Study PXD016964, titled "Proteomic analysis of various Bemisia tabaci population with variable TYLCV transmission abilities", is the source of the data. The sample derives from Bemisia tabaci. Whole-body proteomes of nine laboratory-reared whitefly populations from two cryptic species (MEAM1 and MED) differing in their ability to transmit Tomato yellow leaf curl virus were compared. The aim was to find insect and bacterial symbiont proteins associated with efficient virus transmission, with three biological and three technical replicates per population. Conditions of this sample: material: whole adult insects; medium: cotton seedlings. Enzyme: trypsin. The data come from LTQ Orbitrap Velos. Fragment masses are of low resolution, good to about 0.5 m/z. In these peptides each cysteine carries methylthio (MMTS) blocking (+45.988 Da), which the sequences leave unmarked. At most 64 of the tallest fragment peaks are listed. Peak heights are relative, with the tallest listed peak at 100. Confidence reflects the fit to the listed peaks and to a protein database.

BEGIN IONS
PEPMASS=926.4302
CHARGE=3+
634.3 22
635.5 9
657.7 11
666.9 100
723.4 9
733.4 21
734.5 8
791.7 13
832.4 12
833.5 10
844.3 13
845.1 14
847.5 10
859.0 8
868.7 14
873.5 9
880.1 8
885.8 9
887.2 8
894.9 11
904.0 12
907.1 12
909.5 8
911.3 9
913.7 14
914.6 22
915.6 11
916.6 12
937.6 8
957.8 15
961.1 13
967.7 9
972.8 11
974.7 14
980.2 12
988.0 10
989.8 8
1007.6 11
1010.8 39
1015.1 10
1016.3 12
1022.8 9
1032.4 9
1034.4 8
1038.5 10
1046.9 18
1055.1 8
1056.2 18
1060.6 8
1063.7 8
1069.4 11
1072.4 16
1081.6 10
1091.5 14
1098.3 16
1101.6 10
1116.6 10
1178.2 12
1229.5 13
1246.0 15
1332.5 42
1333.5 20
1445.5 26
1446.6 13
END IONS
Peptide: LCSGEHIGALAMSEPGSGSDVVSMQLR
Match confidence: 0.99
Other possibilities: none found
Mods: only the fixed ones
Theoretical neutral mass: 2776.2652 Da
Precursor error: +1.3 ppm
Backbone bonds with an ion: 8 of 26
Protein match: Isovaleryl-CoA dehydrogenase, mitochondrial (BEMITA_LOCUS6293, A0A9P0A9V1)
Residues: 144-170
Precursor neutral mass: 2776.269 Da
Order not fixed by the main ion series: L1-A11, S13-E14, P15-S17, S19-D20, S23-R27
Fragment assignments: 634.3 y5, 733.4 y6, 832.4 y7, 1034.4 y9, 1091.5 y10, 666.9 y13^2, 1098.3 b11, 1229.5 b12, 1445.5 b14, 723.4 b14^2, 1022.8 b21^2, 1072.4 b22^2, 1063.7 b22-18^2, 1332.5 y13 or y26^2, 635.5 y5 13C, 734.5 y6 13C, 1446.6 b14 13C